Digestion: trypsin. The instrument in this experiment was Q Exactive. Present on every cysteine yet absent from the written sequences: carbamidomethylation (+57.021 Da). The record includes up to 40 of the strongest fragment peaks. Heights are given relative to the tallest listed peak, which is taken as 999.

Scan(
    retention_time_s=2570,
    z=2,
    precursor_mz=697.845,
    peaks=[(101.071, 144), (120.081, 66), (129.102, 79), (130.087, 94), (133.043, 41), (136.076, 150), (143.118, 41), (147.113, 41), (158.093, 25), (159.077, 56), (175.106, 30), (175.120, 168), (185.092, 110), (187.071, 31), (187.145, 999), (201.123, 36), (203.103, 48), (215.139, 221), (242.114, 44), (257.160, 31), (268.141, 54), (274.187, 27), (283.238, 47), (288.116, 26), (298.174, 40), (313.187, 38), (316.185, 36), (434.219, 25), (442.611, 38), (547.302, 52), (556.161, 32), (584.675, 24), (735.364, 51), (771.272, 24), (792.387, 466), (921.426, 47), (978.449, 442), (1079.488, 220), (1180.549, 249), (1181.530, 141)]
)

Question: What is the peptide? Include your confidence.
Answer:
- TITTGEGGMICVR, probability 99%

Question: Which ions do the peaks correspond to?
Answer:
  133.043 imm. C(cam)
  158.093 y1-NH3
  159.077 internal TG
  175.106 internal TT-CO
  175.120 y1
  185.092 internal TT-H2O
  187.071 internal GE
  187.145 a2
  203.103 internal TT
  215.139 b2
  257.160 y2-NH3
  274.187 y2
  298.174 b3-H2O
  316.185 b3
  434.219 y3
  547.302 y4
  735.364 y6
  792.387 y7
  921.426 y8
  978.449 y9
  1079.488 y10
  1180.549 y11